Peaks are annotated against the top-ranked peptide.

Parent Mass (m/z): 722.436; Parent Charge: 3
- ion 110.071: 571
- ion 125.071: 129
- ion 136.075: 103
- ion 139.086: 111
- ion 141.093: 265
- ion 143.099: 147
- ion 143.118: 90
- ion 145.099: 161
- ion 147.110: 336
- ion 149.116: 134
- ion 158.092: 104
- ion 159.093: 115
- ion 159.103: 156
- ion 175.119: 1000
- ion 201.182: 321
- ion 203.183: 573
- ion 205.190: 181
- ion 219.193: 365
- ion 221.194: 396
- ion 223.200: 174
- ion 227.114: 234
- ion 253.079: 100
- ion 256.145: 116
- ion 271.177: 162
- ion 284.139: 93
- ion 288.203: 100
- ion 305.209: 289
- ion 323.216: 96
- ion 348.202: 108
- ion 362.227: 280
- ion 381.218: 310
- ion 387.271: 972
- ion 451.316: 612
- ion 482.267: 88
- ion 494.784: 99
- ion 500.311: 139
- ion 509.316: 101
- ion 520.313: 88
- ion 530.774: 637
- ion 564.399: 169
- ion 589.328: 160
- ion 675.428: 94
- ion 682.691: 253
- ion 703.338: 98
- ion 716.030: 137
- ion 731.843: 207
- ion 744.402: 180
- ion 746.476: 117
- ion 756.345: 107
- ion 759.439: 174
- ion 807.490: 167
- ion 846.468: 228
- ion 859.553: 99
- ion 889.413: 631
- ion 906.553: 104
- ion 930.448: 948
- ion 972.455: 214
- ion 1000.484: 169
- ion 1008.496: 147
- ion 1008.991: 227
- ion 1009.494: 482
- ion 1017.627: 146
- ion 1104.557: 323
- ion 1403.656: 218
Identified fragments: y1 = 451.316, b7-H2O²⁺ = 500.311, b7²⁺ = 509.316, y2 = 564.399, y3-NH3 = 675.428, b4 = 746.476, y4 = 807.490, b5 = 859.553, y5 = 906.553, b7 = 1017.627
Match: K(+304.21)LAELTGIEVDQIK(+304.21)
Match confidence: fairly high
Competing matches: none
Mods: an iTRAQ 8-plex tag on K1 and an iTRAQ 8-plex tag on K14
Elemental formula: C83[13C]14H169N23[15N]2O29
Monoisotopic mass: 2164.2928 Da
Neutral mass: 2164.286 Da

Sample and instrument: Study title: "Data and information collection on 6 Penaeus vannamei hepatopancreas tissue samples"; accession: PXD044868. Sample origin: Penaeus vannamei. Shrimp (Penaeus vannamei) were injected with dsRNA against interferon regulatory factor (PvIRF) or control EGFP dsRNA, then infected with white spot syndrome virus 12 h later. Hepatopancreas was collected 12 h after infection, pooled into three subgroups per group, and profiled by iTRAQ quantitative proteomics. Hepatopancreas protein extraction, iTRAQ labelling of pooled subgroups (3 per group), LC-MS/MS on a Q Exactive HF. Experimental condition: material: hepatopancreas; treatment: white spot syndrome virus infection; time: 12 h post infection. The proteins underwent trypsin digestion. Which instrument? Q Exactive HF.